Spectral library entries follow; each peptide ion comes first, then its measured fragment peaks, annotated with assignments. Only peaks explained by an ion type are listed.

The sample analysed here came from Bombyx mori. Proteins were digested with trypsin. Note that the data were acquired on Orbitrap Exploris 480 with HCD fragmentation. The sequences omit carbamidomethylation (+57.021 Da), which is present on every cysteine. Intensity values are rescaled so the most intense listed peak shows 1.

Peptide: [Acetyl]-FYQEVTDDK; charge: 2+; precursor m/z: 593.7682
  m/z = 129.103, int = 0.25, annotation = y1-H2O
  m/z = 130.087, int = 0.13, annotation = y1-NH3
  m/z = 136.076, int = 0.36, annotation = imm. Y
  m/z = 147.113, int = 0.21, annotation = y1
  m/z = 162.092, int = 1.00, annotation = a1
  m/z = 173.129, int = 0.04, annotation = VT-CO internal
  m/z = 201.124, int = 0.06, annotation = VT internal
  m/z = 229.119, int = 0.04, annotation = EV internal
  m/z = 244.129, int = 0.03, annotation = y2-H2O
  m/z = 258.109, int = 0.08, annotation = QE internal
  m/z = 262.140, int = 0.28, annotation = y2
  m/z = 325.155, int = 0.37, annotation = a2
  m/z = 332.110, int = 0.06, annotation = TDD internal
  m/z = 335.140, int = 0.07, annotation = b2-H2O
  m/z = 353.151, int = 0.06, annotation = b2
  m/z = 357.177, int = 0.03, annotation = QEV internal
  m/z = 377.167, int = 0.11, annotation = y3
  m/z = 421.171, int = 0.04, annotation = YQE internal
  m/z = 460.204, int = 0.03, annotation = y4-H2O
  m/z = 478.215, int = 0.24, annotation = y4
  m/z = 577.284, int = 0.15, annotation = y5
  m/z = 688.315, int = 0.08, annotation = y6-H2O
  m/z = 706.327, int = 0.19, annotation = y6
  m/z = 816.376, int = 0.08, annotation = y7-H2O
  m/z = 817.361, int = 0.26, annotation = y7-NH3
  m/z = 834.386, int = 0.17, annotation = y7
  m/z = 997.451, int = 0.10, annotation = y8
Match confidence: 85%

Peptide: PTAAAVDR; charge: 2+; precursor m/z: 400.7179
  m/z = 112.087, int = 0.07, annotation = imm. R-NH3
  m/z = 143.082, int = 0.05, annotation = AA internal
  m/z = 145.097, int = 0.06, annotation = TA-CO internal
  m/z = 158.093, int = 0.08, annotation = y1-NH3
  m/z = 171.113, int = 0.56, annotation = a2
  m/z = 173.093, int = 0.06, annotation = TA internal
  m/z = 175.119, int = 0.93, annotation = y1
  m/z = 181.097, int = 0.22, annotation = b2-H2O
  m/z = 199.108, int = 0.23, annotation = b2
  m/z = 214.119, int = 0.06, annotation = AAA internal
  m/z = 244.130, int = 0.07, annotation = TAA internal
  m/z = 252.134, int = 0.11, annotation = b3-H2O
  m/z = 270.146, int = 0.07, annotation = b3
  m/z = 273.120, int = 0.10, annotation = y2-NH3
  m/z = 315.167, int = 0.06, annotation = TAAA internal
  m/z = 372.188, int = 0.05, annotation = y3-NH3
  m/z = 389.216, int = 0.06, annotation = y3
  m/z = 460.252, int = 0.19, annotation = y4
  m/z = 531.289, int = 0.35, annotation = y5
  m/z = 602.327, int = 0.89, annotation = y6
  m/z = 685.368, int = 0.07, annotation = y7-H2O
  m/z = 703.375, int = 1.00, annotation = y7
Match confidence: 99%

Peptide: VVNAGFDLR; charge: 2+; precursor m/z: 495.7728
  m/z = 112.087, int = 0.03, annotation = imm. R-NH3
  m/z = 120.081, int = 0.35, annotation = imm. F
  m/z = 129.066, int = 0.02, annotation = AG internal
  m/z = 158.092, int = 0.16, annotation = y1-NH3
  m/z = 171.149, int = 1.00, annotation = a2
  m/z = 175.119, int = 0.26, annotation = y1
  m/z = 186.088, int = 0.10, annotation = NA internal
  m/z = 199.144, int = 0.30, annotation = b2
  m/z = 214.119, int = 0.07, annotation = VN internal
  m/z = 243.109, int = 0.04, annotation = NAG internal
  m/z = 271.176, int = 0.04, annotation = y2-NH3
  m/z = 288.203, int = 0.79, annotation = y2
  m/z = 313.189, int = 0.10, annotation = b3
  m/z = 320.124, int = 0.04, annotation = GFD internal
  m/z = 386.206, int = 0.03, annotation = y3-NH3
  m/z = 403.232, int = 0.06, annotation = y3
  m/z = 550.300, int = 0.05, annotation = y4
  m/z = 590.294, int = 0.02, annotation = y5-NH3
  m/z = 607.321, int = 0.30, annotation = y5
  m/z = 678.359, int = 0.26, annotation = y6
  m/z = 775.374, int = 0.22, annotation = y7-NH3
  m/z = 792.401, int = 0.97, annotation = y7
  m/z = 874.445, int = 0.05, annotation = y8-NH3
  m/z = 891.469, int = 0.11, annotation = y8
Match confidence: 99%

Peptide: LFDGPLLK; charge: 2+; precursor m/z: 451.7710
  m/z = 120.081, int = 1.00, annotation = imm. F
  m/z = 127.088, int = 0.02, annotation = GP-CO internal
  m/z = 129.102, int = 0.12, annotation = y1-H2O
  m/z = 130.087, int = 0.06, annotation = y1-NH3
  m/z = 147.113, int = 0.11, annotation = y1
  m/z = 155.082, int = 0.05, annotation = GP internal
  m/z = 183.150, int = 0.22, annotation = PL-CO internal
  m/z = 211.144, int = 0.10, annotation = PL internal
  m/z = 227.174, int = 0.01, annotation = LL internal
  m/z = 233.165, int = 0.63, annotation = a2
  m/z = 235.107, int = 0.02, annotation = FD-CO internal
  m/z = 242.187, int = 0.02, annotation = y2-H2O
  m/z = 260.197, int = 0.17, annotation = y2
  m/z = 261.158, int = 0.18, annotation = b2
  m/z = 263.103, int = 0.03, annotation = FD internal
  m/z = 268.167, int = 0.12, annotation = GPL internal
  m/z = 270.109, int = 0.21, annotation = DGP internal
  m/z = 320.124, int = 0.01, annotation = FDG internal
  m/z = 324.229, int = 0.03, annotation = PLL internal
  m/z = 373.281, int = 0.02, annotation = y3
  m/z = 376.183, int = 0.08, annotation = b3
  m/z = 381.250, int = 0.04, annotation = GPLL internal
  m/z = 383.193, int = 0.15, annotation = DGPL internal
  m/z = 470.335, int = 0.09, annotation = y4
  m/z = 502.266, int = 0.06, annotation = a5
  m/z = 527.356, int = 0.43, annotation = y5
  m/z = 530.263, int = 0.02, annotation = b5
  m/z = 624.378, int = 0.03, annotation = y6-H2O
  m/z = 625.359, int = 0.02, annotation = y6-NH3
  m/z = 642.384, int = 0.55, annotation = y6
  m/z = 771.446, int = 0.01, annotation = y7-H2O
  m/z = 789.452, int = 0.38, annotation = y7
Match confidence: 99%